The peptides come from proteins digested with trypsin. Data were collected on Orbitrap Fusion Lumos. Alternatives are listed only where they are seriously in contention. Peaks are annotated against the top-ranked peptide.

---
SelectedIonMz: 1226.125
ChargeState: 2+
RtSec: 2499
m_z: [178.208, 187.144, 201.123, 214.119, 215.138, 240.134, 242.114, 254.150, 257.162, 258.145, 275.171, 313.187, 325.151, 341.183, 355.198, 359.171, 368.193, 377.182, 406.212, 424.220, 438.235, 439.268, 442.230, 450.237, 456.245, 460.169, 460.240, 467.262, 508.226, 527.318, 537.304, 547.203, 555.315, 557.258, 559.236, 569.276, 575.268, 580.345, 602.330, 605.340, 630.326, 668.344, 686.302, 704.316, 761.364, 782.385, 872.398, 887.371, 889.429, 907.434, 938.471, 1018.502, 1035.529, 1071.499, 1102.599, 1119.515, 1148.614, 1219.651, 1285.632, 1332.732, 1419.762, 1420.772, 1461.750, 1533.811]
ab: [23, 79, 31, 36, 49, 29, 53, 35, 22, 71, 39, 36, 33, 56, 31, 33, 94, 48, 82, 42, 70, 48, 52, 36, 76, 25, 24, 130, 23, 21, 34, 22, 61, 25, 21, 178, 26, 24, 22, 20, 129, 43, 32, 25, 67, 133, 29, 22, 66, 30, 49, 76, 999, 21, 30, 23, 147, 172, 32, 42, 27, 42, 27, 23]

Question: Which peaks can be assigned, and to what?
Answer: 275.17: y2; 406.21: y3; 569.28: y4; 668.34: y5; 782.39: y6; 938.47: y8; 1035.53: y9; 1148.61: y10; 1219.65: y11; 1332.73: y12; 1419.76: y13; 1533.81: y14; 215.14: b2; 1119.52: b11; 257.16: y2-H2O; 258.15: y2-NH3; 1018.50: y9-NH3; 355.20: b4-H2O; 456.25: b5-H2O; 555.32: b6-H2O; 1285.63: b13-H2O; 187.14: a2; 201.12: internal-TV; 214.12: internal-VN; 254.15: internal-PGV; 313.19: internal-VNV; 368.19: internal-PGVN; 377.18: internal-NVY; 460.17: internal-TDEN; 467.26: internal-PGVNV; 508.23: internal-NVYM; 630.33: internal-PGVNVY; 1420.77: y13 M+1

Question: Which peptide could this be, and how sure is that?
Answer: TITGTVTDENSIALPGVNVYMQK
Match confidence: 0.99
Alternatives: none